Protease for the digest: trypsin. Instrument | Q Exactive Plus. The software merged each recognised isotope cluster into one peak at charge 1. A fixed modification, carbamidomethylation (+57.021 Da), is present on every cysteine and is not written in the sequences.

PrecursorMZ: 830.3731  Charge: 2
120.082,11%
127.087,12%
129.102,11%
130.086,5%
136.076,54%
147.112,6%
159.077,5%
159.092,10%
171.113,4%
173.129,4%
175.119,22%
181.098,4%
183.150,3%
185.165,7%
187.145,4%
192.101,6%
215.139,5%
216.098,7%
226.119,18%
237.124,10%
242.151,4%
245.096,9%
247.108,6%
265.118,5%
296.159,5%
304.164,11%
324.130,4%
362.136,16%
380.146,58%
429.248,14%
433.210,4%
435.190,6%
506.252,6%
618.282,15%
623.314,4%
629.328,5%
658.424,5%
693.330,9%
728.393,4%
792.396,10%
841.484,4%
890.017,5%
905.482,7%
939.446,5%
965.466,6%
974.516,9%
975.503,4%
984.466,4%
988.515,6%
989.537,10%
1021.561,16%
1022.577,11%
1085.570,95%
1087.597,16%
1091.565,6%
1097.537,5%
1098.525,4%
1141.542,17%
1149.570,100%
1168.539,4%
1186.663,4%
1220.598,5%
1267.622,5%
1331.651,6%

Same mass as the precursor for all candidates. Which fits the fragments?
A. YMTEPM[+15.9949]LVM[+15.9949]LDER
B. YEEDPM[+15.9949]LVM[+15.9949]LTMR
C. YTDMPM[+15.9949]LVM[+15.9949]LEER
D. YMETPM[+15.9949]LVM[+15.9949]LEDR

YTDMPM[+15.9949]LVM[+15.9949]LEER, option C. b and y ions matched to peaks: 2 for A, 1 for B, 9 for C and 1 for D.

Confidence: 99%
Peak assignments: y1 = 175.119 | y2 = 304.164 | y3 = 433.210 | y5 = 693.330 | y6 = 792.396 | y7 = 905.482 | y9 = 1149.570 | b2 = 265.118 | b3 = 380.146 | y5-64 = 629.328 | y6-64 = 728.393 | y7-64 = 841.484 | y8-64 = 988.515 | y9-64 = 1085.570 | b2-18 = 247.108 | b3-18 = 362.136 | a2 = 237.124 | int PM[+15.9949] = 245.096 | Imm-Y = 136.076